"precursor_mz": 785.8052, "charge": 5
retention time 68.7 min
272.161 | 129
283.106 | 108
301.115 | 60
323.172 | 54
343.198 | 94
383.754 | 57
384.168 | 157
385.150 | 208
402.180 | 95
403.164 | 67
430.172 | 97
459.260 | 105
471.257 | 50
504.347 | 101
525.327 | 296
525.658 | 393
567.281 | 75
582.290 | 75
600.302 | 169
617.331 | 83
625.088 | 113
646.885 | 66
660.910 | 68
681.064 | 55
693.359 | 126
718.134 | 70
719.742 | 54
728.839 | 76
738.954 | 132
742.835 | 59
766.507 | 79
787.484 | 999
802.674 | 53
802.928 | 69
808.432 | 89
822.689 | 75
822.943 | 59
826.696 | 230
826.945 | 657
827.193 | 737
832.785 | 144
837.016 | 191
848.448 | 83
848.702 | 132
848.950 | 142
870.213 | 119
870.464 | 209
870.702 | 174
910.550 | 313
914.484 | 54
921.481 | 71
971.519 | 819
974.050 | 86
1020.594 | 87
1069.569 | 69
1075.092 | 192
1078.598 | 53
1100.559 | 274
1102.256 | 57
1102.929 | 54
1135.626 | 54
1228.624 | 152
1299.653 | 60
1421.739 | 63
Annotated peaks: b3-H2O = 283.106 | b3 = 301.115 | PPQ internal = 323.172 | y6^2 = 383.754 | b4-H2O = 430.172 | y8^2 = 504.347 | y13^3 = 525.327 | y13^3+i = 525.658 | PPKED internal = 567.281 | y12^2 = 738.954 | y6 = 766.507 | y13^2 = 787.484 | y21^3 = 832.785 | y14^2 = 837.016 | y15^2 = 910.550 | y17^2 = 1020.594 | y27^3 = 1069.569 | y19^2 = 1135.626
Match: ENGFSSPPQIKDEPEDDGYFVPPKEDIKPLKRPR, probability 90%
Modifications: none | Precursor error: +5.2 ppm | From protein: DNA topoisomerase 1 (TOP1, P11387) | Protein's organism: Homo sapiens | Order not fixed by the main ion series: E1-G3, F4-P7, P8-E13, P14-E15, G18-Y19, P23-D26, I27-K28, P29-R34

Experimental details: This one is from Homo sapiens. Sample conditions: treatment: SP1 motif DNA; method: label-free; reduction/alkylation: DTT and iodoacetamide. The digestion used trypsin. Peptides were fragmented with HCD.